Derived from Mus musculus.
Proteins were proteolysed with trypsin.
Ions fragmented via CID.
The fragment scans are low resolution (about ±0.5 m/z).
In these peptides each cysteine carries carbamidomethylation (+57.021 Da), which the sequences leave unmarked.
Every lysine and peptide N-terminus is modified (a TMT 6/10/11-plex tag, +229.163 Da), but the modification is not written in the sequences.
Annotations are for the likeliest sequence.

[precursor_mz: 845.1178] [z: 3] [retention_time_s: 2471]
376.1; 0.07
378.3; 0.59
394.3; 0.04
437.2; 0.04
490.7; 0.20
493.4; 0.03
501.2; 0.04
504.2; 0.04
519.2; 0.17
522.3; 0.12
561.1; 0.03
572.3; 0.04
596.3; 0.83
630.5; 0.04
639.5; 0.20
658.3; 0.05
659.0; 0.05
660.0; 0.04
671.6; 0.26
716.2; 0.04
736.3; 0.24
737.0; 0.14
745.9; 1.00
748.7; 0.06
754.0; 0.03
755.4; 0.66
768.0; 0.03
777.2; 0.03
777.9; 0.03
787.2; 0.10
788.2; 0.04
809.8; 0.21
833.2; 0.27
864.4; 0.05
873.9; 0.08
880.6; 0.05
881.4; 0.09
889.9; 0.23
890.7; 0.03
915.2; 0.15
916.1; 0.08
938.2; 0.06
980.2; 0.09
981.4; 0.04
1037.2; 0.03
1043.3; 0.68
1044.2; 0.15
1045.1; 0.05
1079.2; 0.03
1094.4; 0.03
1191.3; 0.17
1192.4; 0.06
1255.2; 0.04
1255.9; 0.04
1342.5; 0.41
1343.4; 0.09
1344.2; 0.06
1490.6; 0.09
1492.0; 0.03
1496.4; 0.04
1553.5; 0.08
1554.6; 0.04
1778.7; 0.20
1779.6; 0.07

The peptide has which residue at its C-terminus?
Lysine (K).

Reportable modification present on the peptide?
No modification to report.

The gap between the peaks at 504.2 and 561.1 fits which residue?
The separation is 56.9, consistent with glycine (G) at residue mass 57.0.

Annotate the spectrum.
376.1  y1
504.2  y2
561.1  y3
658.3  y4
755.4  y5
378.3  y5²⁺
980.2  y7
490.7  y7²⁺
519.2  y8²⁺
1094.4  y9
1191.3  y10
596.3  y10²⁺
639.5  y11²⁺
1490.6  y13
745.9  y13²⁺
809.8  y14²⁺
873.9  y15²⁺
501.2  b3
572.3  b4
716.2  b6
787.2  b7
915.2  b8
1043.3  b9
522.3  b9²⁺
1255.2  b11
1342.5  b12
671.6  b12²⁺
1496.4  b14
748.7  b14²⁺
1553.5  b15
777.2  b15²⁺
1778.7  b17
889.9  b17²⁺
1079.2  b21²⁺
881.4  b17-H2O²⁺ or b17-NH3²⁺
788.2  b7 iso1
916.1  b8 iso1
1044.2  b9 iso1
1192.4  y10 iso1
1343.4  b12 iso1
1554.6  b15 iso1
1779.6  b17 iso1

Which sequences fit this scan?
{"SLAASGAQQPDSPGGPQPPGQK": "near certain, 99%"}